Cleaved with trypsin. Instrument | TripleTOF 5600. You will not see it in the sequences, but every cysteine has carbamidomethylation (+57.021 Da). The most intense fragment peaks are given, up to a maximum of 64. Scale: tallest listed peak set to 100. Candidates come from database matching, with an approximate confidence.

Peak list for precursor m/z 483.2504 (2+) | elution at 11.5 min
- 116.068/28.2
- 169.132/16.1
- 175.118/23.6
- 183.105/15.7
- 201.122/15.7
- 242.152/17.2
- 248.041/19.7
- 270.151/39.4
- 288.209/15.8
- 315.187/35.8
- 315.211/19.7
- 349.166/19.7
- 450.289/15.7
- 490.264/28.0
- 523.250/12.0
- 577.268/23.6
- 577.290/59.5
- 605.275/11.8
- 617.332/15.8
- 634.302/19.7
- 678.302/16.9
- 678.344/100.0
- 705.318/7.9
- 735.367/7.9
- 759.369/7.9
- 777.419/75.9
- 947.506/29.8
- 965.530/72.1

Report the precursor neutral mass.
Subtract 1.00728 from the m/z and multiply the result by 2: 964.486 Da.

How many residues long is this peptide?
Residues: 9.

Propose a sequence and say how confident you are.
STVTSTVDR [firm]

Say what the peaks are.
y1 = 175.12, y4 = 490.26, y6 = 678.34, y7 = 777.42, b6 = 577.29, b3-H2O = 270.15